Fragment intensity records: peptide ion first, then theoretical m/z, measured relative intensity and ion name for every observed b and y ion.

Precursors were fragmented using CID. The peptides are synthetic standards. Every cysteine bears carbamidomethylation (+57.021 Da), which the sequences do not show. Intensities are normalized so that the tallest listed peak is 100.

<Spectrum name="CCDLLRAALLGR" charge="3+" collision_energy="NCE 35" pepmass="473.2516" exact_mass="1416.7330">
<mz>175.119 229.658 232.140 321.069 345.224 378.746 409.686 435.288 436.096 445.205 458.309 480.723 491.830 529.346 537.265 549.180 593.807 600.383 622.318 629.358 662.264 818.365 960.439</mz>
<intensity>2 5 6 7 16 21 9 26 12 18 26 3 33 9 5 100 2 9 2 31 2 1 2</intensity>
<ann>"y1" "y4^2" "y2" "b2" "y3" "y7^2" "b6^2" "y8^2" "b3" "b7^2" "y4" "b8^2" "y9^2" "y5" "b9^2" "b4" "b10^2" "y6" "b11^2" "y11^2" "b5" "b6" "b8"</ann>
</Spectrum>

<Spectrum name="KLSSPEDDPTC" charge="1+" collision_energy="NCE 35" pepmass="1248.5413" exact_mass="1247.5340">
<mz>377.149 416.250 492.176 642.346 757.373 833.298 872.400 920.330 1007.362 1070.500 1120.446</mz>
<intensity>4 1 1 4 30 27 100 7 6 9 4</intensity>
<ann>"y3" "b4" "y4" "b6" "b7" "y7" "b8" "y8" "y9" "b10" "y10"</ann>
</Spectrum>

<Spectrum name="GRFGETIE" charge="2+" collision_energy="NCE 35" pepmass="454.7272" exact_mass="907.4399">
<mz>148.060 214.130 261.145 324.659 361.198 362.192 381.201 418.220 426.217 547.262 548.256 648.310 695.325 761.394</mz>
<intensity>29 3 9 2 70 19 44 2 3 11 4 17 6 100</intensity>
<ann>"y1" "b2" "y2" "b6^2" "b3" "y3" "b7^2" "b4" "y7^2" "b5" "y5" "b6" "y6" "b7"</ann>
</Spectrum>

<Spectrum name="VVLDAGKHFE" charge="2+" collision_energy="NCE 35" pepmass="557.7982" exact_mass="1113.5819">
<mz>199.144 295.129 312.228 344.674 402.188 410.737 427.255 432.188 458.730 484.272 498.292 508.264 617.304 683.409 688.341 803.368 820.468 916.452 967.536 1015.521</mz>
<intensity>21 18 5 7 5 8 11 12 100 26 4 28 18 4 27 43 5 56 3 1</intensity>
<ann>"b2" "y2" "b3" "y6^2" "y7^2" "b8^2" "b4" "y3" "y8^2" "b9^2" "b5" "y9^2" "y5" "b7" "y6" "y7" "b8" "y8" "b9" "y9"</ann>
</Spectrum>

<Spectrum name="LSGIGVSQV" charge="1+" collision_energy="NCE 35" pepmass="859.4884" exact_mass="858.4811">
<mz>258.145 333.177 371.229 428.250 432.245 489.267 527.319 602.351 614.351 659.372 742.409 746.404</mz>
<intensity>2 19 3 7 8 35 96 22 24 85 100 11</intensity>
<ann>"b3" "y3" "b4" "b5" "y4" "y5" "b6" "y6" "b7" "y7" "b8" "y8"</ann>
</Spectrum>

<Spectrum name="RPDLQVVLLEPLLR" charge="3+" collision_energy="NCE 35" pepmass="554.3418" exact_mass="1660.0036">
<mz>175.119 249.674 288.203 305.669 355.203 370.737 401.287 404.737 427.279 461.279 476.813 482.272 498.340 517.821 526.347 582.343 610.331 627.382 630.869 687.411 704.432 709.399 740.466 743.953 808.468 853.551 921.552 952.619 1034.636</mz>
<intensity>1 3 2 1 8 3 2 24 12 74 6 1 71 50 10 100 4 45 1 3 7 13 33 4 15 14 10 2 1</intensity>
<ann>"y1" "y4^2" "y2" "b5^2" "b6^2" "y6^2" "y3" "b7^2" "y7^2" "b8^2" "y8^2" "b4" "y4" "b9^2" "y9^2" "b10^2" "b5" "y5" "b11^2" "b12^2" "y12^2" "b6" "y6" "b13^2" "b7" "y7" "b8" "y8" "b9"</ann>
</Spectrum>

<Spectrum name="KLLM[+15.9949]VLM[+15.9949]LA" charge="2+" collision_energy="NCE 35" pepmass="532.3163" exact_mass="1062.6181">
<mz>203.139 242.186 350.174 355.270 357.733 431.250 463.258 487.792 502.306 562.327 601.374 709.362 714.458 822.446 861.494 974.578</mz>
<intensity>12 3 17 6 1 31 13 100 13 7 17 8 22 2 44 2</intensity>
<ann>"y2" "b2" "y3" "b3" "b6^2" "b7^2" "y4" "b8^2" "b4" "y5" "b5" "y6" "b6" "y7" "b7" "b8"</ann>
</Spectrum>

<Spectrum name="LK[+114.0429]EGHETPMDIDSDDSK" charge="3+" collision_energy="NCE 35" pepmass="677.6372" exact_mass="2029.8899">
<mz>234.145 243.140 271.650 276.119 333.632 340.180 349.172 356.229 390.175 404.701 455.225 464.199 485.272 503.751 513.208 542.293 551.231 561.735 569.271 612.258 626.785 666.258 683.327 740.840 745.309 773.820 779.342 784.357 808.395 838.341 841.870 894.369 899.383 909.442 942.899 959.410 1006.495 1025.409 1122.462 1137.536 1223.510 1252.563 1352.552</mz>
<intensity>18 2 5 3 5 8 14 8 10 22 67 13 12 18 7 8 23 100 36 27 58 68 4 25 4 10 39 10 22 29 11 64 45 77 11 6 11 12 52 4 6 1 1</intensity>
<ann>"y2" "b3^2" "b4^2" "y5^2" "y6^2" "b5^2" "y3" "b2" "y7^2" "b6^2" "b7^2" "y4" "b3" "b8^2" "y9^2" "b4" "y5" "y10^2" "b9^2" "y11^2" "b10^2" "y6" "b11^2" "b12^2" "y13^2" "y14^2" "y7" "b13^2" "b6" "y15^2" "b14^2" "y8" "b15^2" "b7" "b16^2" "y16^2" "b8" "y9" "y10" "b9" "y11" "b10" "y12"</ann>
</Spectrum>

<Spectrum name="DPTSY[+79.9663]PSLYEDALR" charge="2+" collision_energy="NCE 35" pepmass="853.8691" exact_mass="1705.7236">
<mz>314.135 359.240 401.167 440.232 474.267 532.275 603.310 644.196 653.789 697.305 741.249 747.829 766.373 796.356 828.281 879.457 941.365 966.489 1063.542 1104.429 1233.471 1306.572 1348.498 1393.604 1494.651 1532.619</mz>
<intensity>9 2 2 1 4 6 9 23 4 8 6 22 21 29 12 5 7 7 100 3 2 15 3 13 2 2</intensity>
<ann>"b3" "y3" "b4" "y7^2" "y4" "y9^2" "y5" "b5" "y10^2" "y11^2" "b6" "y12^2" "y6" "y13^2" "b7" "y7" "b8" "y8" "y9" "b9" "b10" "y10" "b11" "y11" "y12" "b13"</ann>
</Spectrum>